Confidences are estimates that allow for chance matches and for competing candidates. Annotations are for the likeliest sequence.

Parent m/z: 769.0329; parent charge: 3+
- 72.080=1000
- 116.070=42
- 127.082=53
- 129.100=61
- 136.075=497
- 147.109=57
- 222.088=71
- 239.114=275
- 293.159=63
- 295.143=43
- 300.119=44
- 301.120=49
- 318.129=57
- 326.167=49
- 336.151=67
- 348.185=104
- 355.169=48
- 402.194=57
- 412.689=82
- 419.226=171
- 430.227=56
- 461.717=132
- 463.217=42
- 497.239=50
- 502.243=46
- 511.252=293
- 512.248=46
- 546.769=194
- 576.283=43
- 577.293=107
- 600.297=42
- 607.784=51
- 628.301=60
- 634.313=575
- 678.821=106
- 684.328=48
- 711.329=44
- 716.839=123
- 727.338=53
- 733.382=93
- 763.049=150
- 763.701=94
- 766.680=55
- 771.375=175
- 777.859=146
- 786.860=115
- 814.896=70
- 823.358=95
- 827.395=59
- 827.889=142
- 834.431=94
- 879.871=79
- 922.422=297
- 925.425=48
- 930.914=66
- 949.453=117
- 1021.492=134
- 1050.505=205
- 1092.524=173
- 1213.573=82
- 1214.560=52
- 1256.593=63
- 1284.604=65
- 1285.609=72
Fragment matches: y(3) at 348.185; y(4) at 419.226; y(6) at 577.293; y(7) at 634.313; y(8) at 733.382; y(9) at 834.431; y(10) at 949.453; y(11) at 1050.505; y(12) at 1213.573; y(13) at 1284.604; b(2) at 239.114; b(8) at 823.358; b(9) at 922.422; b(9)^2+ at 461.717; b(10) at 1021.492; b(10)^2+ at 511.252; b(11) at 1092.524; b(11)^2+ at 546.769; b(12)^2+ at 628.301; b(13)^2+ at 678.821; b(15)^2+ at 786.860; y(4)-NH3 at 402.194; b(10)-H2O^2+ at 502.243; b(14)-H2O^2+ at 727.338; b(15)-H2O^2+ at 777.859; b(16)-H2O^2+ at 827.395; internal TDT-H2O at 300.119; internal TDT at 318.129; imm V at 72.080; imm Y at 136.075; y(13) isotope at 1285.609
Peptide matches:
1) THPEATADVVAYTDTVGSAASNK | very high
Calculated mass: 2304.0870 Da | Error: -4.4 ppm | Share of listed intensity explained: 71% | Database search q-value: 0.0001 | Neutral mass: 2304.077 Da | Order taken from the database: T1-H2, P3-D8, S18-A19, S21-K23

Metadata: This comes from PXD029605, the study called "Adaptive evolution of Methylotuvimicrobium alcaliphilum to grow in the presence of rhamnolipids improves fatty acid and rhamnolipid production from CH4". Sample species: Methylotuvimicrobium alcaliphilum 20Z. Experimental condition: material: cells; medium: Pi medium with methane. Digestion enzyme: trypsin. MS/MS acquired on 6550 iFunnel Q-TOF LC/MS.